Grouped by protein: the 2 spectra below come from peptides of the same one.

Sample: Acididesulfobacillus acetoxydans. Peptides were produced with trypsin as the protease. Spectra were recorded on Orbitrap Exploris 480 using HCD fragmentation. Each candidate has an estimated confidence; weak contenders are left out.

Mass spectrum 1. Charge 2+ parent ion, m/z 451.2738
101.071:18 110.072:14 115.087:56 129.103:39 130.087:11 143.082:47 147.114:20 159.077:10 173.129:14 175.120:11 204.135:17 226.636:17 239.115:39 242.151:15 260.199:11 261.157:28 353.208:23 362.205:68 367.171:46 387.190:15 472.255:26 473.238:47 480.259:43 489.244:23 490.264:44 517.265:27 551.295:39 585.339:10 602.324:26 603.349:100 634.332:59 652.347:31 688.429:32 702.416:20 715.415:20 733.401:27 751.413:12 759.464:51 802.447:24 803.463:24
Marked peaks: a2 (115.087) | y7 (759.464) | b2 (143.082) | y1-H2O (129.103) | y6 (688.429) | y1 (147.114) | y1-NH3 (130.087) | y2 (260.199)
Best hit: AAASEVILK
Posterior probability: 99%
Likely co-fragmented peptide: THQLATVLQTGGK/3 at m/z 451.92, with y2 (204.135) | b2 (239.115) | y3 (261.157) | y4 (362.205) | b4 (480.259) | y5 (490.264) | b5 (551.295) | y6 (603.349) | b6 (652.347) | y7 (702.416) | b7 (751.413) | y8 (803.463)

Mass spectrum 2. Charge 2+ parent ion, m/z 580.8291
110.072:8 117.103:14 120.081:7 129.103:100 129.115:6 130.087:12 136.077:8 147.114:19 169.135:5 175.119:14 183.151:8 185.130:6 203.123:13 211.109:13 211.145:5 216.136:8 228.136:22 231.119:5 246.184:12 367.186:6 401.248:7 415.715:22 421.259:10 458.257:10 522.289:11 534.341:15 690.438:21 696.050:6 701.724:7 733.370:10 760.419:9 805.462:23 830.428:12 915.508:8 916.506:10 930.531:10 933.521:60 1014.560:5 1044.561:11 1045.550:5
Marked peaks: y8 (933.521) | y7 (805.462) | b2 (228.136) | y6 (690.438) | y4 (534.341) | y1 (175.119) | b2-NH3 (211.109) | y9-H2O^2+ (522.289) | y9-NH3 (1044.561) | y8-H2O^2+ (458.257) | y3 (421.259) | y8-H2O (915.508) | imm. F (120.081) | imm. R (129.115)
Best hit: VQQDGVIFVR
Posterior probability: 99%

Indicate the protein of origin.
CoB--CoM heterodisulfide reductase 1 iron-sulfur subunit A (DEACI_0457, A0A8S0W1S7).

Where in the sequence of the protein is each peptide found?
VQQDGVIFVR (358-367), AAASEVILK (430-438).

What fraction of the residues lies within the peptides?
3%, that is 19 of 738 residues.